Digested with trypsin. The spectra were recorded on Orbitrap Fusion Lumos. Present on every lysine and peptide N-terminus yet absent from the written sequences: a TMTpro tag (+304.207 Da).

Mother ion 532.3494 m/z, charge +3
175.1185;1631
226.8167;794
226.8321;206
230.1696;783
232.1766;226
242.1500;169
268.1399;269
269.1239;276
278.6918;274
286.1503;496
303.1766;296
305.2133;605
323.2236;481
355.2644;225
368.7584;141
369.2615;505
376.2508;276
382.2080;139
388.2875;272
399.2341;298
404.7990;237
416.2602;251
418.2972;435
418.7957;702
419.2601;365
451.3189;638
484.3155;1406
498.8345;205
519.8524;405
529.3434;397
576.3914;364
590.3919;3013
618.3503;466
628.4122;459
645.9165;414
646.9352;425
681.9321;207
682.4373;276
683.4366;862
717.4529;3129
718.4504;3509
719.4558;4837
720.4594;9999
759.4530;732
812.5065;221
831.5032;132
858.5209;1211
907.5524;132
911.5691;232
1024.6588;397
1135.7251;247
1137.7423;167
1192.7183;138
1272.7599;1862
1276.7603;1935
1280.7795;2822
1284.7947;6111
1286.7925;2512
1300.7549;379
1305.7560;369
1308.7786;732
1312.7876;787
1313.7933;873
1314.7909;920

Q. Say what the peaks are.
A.
- y1 +R, 175.1185
- y2 +Q, 303.1766
- y3 +I, 416.2602
- y4 +L, 529.3434
- y5 +V, 628.4122
- y6 +M, 759.4530
- y7 +V, 858.5209
- b1 2+ +K, 369.2615
- b2 2+ +V, 418.7957
- b3 2+ +M, 484.3155
- b5 2+ +VL, 590.3919
- b6 2+ +I, 646.9352
- y2-NH3, 286.1503
- y3-NH3, 399.2341
- intact tag, 305.2133

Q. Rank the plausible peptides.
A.
1) KVMVLIQR: 99%